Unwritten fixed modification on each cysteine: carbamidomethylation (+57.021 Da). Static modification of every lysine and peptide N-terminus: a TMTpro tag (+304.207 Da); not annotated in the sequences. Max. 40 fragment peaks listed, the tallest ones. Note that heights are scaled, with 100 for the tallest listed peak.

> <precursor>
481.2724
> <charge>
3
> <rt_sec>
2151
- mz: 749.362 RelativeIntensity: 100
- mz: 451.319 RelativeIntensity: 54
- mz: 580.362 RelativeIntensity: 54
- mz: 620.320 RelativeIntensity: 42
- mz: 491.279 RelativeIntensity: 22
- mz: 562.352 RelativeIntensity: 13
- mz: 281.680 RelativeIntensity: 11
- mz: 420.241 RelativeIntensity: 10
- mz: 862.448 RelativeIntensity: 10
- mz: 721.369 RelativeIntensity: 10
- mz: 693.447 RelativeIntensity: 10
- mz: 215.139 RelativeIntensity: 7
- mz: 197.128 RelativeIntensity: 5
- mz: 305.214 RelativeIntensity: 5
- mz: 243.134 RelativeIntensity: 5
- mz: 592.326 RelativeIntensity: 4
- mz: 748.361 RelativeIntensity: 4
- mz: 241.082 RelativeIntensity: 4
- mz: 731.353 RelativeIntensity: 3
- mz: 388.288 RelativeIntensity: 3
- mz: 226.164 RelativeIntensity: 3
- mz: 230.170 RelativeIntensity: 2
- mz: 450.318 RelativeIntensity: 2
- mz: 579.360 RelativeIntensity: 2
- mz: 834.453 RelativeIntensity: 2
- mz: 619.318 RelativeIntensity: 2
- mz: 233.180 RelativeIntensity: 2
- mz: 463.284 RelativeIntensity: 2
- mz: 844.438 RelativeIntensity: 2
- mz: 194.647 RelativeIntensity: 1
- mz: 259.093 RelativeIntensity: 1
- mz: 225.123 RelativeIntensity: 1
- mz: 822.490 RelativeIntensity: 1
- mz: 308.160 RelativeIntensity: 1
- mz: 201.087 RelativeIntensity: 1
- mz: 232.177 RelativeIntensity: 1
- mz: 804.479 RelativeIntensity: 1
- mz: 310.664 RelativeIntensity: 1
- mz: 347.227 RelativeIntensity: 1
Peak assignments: {"451.32": "y1 +K", "226.16": "y1^2", "580.36": "y2 +E", "693.45": "y3 +L", "347.23": "y3^2", "822.49": "y4 +E", "420.24": "b1 +D", "491.28": "b2 +A", "620.32": "b3 +E", "749.36": "b4 +E", "862.45": "b5 +L", "562.35": "y2-H2O", "281.68": "y2-H2O^2", "804.48": "y4-H2O", "731.35": "b4-H2O", "844.44": "b5-H2O", "463.28": "a2", "592.33": "a3", "721.37": "a4", "834.45": "a5", "201.09": "internal AE", "215.14": "internal EL-CO", "225.12": "internal EL-H2O", "241.08": "internal EE-H2O", "243.13": "internal EL", "259.09": "internal EE", "305.21": "whole tag"}
Shortlist:
1. DAEELEK - firm, 99%
Modifications: only the fixed ones; Chemical formula: C50[13C]14H106N10[15N]4O22; Monoisotopic mass: 1440.7957 Da; Measured neutral mass: 1440.795 Da

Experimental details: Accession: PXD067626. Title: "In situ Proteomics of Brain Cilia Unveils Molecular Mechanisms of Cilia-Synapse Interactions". Organism: Mus musculus. Sample details: extract: streptavidin-enriched biotinylated proteins; fraction: fraction 2. Proteins were digested with trypsin. Tandem mass spectra were obtained by HCD.